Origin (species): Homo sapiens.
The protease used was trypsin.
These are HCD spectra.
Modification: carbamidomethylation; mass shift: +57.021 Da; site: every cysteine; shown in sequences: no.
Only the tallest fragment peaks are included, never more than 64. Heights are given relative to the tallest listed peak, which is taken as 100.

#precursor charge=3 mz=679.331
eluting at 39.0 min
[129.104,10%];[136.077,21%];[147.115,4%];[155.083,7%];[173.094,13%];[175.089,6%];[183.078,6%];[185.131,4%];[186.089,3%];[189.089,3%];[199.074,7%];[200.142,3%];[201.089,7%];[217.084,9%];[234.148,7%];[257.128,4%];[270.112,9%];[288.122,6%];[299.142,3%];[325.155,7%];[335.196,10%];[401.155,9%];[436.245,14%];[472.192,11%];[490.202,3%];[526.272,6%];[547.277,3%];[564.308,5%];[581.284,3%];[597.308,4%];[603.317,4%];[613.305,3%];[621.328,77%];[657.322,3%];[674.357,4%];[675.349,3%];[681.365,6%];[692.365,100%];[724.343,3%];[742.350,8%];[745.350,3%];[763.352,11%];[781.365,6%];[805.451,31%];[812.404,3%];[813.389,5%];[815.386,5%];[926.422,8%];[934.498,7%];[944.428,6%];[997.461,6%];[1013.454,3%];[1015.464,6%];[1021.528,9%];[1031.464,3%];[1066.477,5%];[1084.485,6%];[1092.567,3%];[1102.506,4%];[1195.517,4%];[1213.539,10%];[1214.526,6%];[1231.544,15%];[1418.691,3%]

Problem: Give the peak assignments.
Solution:
147.115 → y1
234.148 → y2
335.196 → y3
436.245 → y4
564.308 → y5
621.328 → y6
692.365 → y7
805.451 → y8
934.498 → y9
1021.528 → y10
1092.567 → y11
1418.691 → y13
201.089 → b2
288.122 → b3
490.202 → b5
781.365 → b7
944.428 → b8
1015.464 → b9
1102.506 → b10
1231.544 → b11
129.104 → y1-H2O
547.277 → y5-NH3
603.317 → y6-H2O
674.357 → y7-H2O
183.078 → b2-H2O
270.112 → b3-H2O
401.155 → b4-H2O
472.192 → b5-H2O
763.352 → b7-H2O
926.422 → b8-H2O
997.461 → b9-H2O
1084.485 → b10-H2O
1213.539 → b11-H2O
1214.526 → b11-NH3
173.094 → a2
185.131 → IA internal
186.089 → GQ internal
189.089 → TS internal
199.074 → SE-H2O internal
200.142 → AK internal
217.084 → SE internal
257.128 → AGQ internal
526.272 → AKYY internal
136.077 → Y immonium

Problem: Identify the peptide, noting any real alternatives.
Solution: EASMAKYYASEIAGQTTSK
Posterior probability: 0.99

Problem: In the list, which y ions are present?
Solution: y1, y2, y3, y4, y5, y6, y7, y8, y9, y10, y11 and y13.

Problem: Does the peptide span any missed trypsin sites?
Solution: No cut occurred after K6, so the count is 1.